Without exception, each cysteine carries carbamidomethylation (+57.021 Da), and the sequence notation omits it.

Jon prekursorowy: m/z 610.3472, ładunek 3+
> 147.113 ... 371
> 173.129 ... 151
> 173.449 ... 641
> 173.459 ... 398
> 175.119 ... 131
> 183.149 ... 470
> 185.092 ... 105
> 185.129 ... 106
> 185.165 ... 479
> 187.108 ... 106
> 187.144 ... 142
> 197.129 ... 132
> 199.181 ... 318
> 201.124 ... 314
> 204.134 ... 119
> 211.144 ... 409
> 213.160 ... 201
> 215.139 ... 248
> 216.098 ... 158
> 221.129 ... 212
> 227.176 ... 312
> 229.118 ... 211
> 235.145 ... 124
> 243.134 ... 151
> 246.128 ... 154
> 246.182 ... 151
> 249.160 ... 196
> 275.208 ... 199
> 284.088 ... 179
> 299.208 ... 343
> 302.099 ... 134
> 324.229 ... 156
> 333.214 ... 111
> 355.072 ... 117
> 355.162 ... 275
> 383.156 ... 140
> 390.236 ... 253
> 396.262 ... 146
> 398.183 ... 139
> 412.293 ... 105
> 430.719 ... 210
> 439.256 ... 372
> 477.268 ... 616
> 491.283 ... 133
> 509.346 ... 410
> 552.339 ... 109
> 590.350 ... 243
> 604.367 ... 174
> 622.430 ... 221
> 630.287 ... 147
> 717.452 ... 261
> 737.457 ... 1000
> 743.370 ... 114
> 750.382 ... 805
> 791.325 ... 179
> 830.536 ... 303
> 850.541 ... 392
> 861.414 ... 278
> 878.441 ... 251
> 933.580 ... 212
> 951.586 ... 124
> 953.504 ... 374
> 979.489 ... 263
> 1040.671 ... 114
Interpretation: KGIPILDITQCISGSVK (confident, 99%)
Calculated mass: 1828.0128 Da
Matched intensity: 61%
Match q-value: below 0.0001
Organism: Fusobacterium nucleatum
Stretches of unproven order: K1-I3
Assigned peaks:
y1	147.113
internal IS-28	173.129
internal IP-28	183.149
y4-17^2	187.108
internal IT-28	187.144
internal IT-18	197.129
internal IL-28	199.181
internal IS	201.124
internal IP	211.144
internal IT	215.139
internal IL	227.176
internal LD	229.118
y2	246.182
b3	299.208
internal IPI	324.229
y3	333.214
y4	390.236
b4	396.262
y8-18^2	430.719
internal PILD	439.256
y5	477.268
b5	509.346
internal PILDI	552.339
y6	590.350
b6	622.430
b7	737.457
y7	750.382
b8	850.541
y8-17	861.414
y8	878.441
b9-18	933.580
b9	951.586
y9	979.489

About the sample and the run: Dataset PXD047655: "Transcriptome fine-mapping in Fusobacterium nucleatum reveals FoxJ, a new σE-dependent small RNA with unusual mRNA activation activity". The sample was sourced from Fusobacterium nucleatum subsp. nucleatum ATCC 23726. The sample: strain: ATCC 23726; material: cells; genome: NZ_CP028109.1. The protease here was trypsin. MS2 spectra: HCD, acquired on Orbitrap Fusion.